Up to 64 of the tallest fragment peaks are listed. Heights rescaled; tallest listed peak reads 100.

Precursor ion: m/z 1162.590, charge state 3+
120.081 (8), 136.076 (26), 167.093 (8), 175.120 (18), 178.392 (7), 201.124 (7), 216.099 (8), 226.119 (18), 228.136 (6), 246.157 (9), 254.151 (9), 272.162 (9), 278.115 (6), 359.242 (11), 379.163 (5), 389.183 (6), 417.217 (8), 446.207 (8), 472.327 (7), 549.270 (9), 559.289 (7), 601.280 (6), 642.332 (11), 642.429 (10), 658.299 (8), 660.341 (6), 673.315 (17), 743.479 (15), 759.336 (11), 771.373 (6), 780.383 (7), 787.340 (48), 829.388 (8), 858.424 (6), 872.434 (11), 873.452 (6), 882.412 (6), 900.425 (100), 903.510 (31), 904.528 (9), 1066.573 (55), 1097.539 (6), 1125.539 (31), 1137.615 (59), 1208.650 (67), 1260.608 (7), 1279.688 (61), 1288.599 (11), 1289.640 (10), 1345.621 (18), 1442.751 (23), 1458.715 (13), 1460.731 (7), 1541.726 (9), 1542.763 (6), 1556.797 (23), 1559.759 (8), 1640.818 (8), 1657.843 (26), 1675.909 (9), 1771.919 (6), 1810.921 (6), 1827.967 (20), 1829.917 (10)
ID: ASAYAH[+57.0215]ELPQYGLTVGLTNYAAAYC[+57.0215]TGLLLAR (confidence 40%) / [+57.0215]-ASAYAHELPQYGLTVGLTNYAAAYC[+57.0215]TGLLLAR (confidence 15%) / ASAYAHE[+57.0215]LPQYGLTVGLTNYAAAYC[+57.0215]TGLLLAR (confidence 10%)
Too few site-determining ions to place the modification firmly.
Observed mass: 3484.748 Da
Identified fragments (first sequence): 136.076 -> Y immonium, 175.120 -> y1, 201.124 -> int(TV), 216.099 -> int(TN), 226.119 -> int(PQ), 246.157 -> y2, 254.151 -> int(GLT-H2O), 272.162 -> int(GLT), 278.115 -> int(NY), 359.242 -> y3, 379.163 -> int(TNY), 389.183 -> int(PQY), 446.207 -> b5-H2O, 472.327 -> y4, 559.289 -> int(PQYGL), 642.429 -> y6, 658.299 -> b6, 660.341 -> int(PQYGLT), 673.315 -> b12(2+), 743.479 -> y7, 771.373 -> b14-H2O(2+), 780.383 -> b14(2+), 787.340 -> b7, 858.424 -> b16(2+), 872.434 -> a8, 882.412 -> b8-H2O, 900.425 -> b8, 903.510 -> y8, 1066.573 -> y9, 1097.539 -> a10, 1125.539 -> b10, 1137.615 -> y10, 1208.650 -> y11, 1260.608 -> a11, 1279.688 -> y12, 1288.599 -> b11, 1345.621 -> b12, 1442.751 -> y13, 1458.715 -> b13, 1556.797 -> y14, 1559.759 -> b14, 1640.818 -> b15-H2O, 1657.843 -> y15, 1810.921 -> b17-H2O

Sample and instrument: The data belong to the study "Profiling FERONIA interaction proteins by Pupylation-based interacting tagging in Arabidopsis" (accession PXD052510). The sample is from Arabidopsis thaliana. The sample: strain: Col-0; extract: anti-FLAG immunoprecipitation of pupylated proteins. The digesting enzyme was trypsin. Mass spectrometer Orbitrap Fusion Lumos, fragmentation HCD.